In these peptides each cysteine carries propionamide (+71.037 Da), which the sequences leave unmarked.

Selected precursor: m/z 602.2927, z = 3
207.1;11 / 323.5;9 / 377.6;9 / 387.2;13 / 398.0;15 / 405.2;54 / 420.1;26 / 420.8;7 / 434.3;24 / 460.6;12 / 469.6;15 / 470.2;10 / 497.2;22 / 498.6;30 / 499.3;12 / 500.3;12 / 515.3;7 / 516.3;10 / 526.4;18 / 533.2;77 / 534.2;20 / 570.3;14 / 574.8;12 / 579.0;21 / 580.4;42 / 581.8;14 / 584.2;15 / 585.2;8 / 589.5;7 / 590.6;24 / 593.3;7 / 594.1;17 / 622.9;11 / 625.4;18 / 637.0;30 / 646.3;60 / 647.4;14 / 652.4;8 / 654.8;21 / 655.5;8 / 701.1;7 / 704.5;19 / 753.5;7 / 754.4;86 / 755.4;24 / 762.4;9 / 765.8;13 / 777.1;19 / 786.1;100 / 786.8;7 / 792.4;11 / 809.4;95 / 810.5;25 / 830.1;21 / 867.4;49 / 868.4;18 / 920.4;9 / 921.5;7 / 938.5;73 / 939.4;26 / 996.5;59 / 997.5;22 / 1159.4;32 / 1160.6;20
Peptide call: AYYVQEIEYIQEEK [99%]
Intensity explained: 77%
Fragment ions: 207.1 [a(2)], 387.2 [y(3)-H2O], 398.0 [b(3)], 405.2 [y(3)], 434.3 [b(7)^2], 497.2 [b(4)], 498.6 [b(8)^2], 515.3 [y(4)-H2O], 526.4 [y(8)^2], 533.2 [y(4)], 534.2 [y(4)+i], 580.4 [b(9)^2], 581.8 [y(9)-H2O^2], 625.4 [b(5)], 637.0 [b(10)^2], 646.3 [y(5)], 647.4 [y(5)+i], 654.8 [y(10)^2], 701.1 [b(11)^2], 704.5 [y(11)^2], 754.4 [b(6)], 755.4 [b(6)+i], 786.1 [y(12)^2], 792.4 [y(6)-NH3], 809.4 [y(6)], 810.5 [y(6)+i], 830.1 [b(13)^2], 867.4 [b(7) or y(13)^2], 920.4 [y(7)-H2O], 921.5 [y(7)-H2O+i], 938.5 [y(7)], 939.4 [y(7)+i], 996.5 [b(8)], 997.5 [b(8)+i], 1159.4 [b(9)], 1160.6 [b(9)+i]

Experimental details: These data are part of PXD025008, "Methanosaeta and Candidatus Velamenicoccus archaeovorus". Protease: trypsin. Precursors were fragmented using CID; instrument: LTQ Orbitrap Velos. Low-resolution MS/MS; allow 0.5 m/z on fragment masses.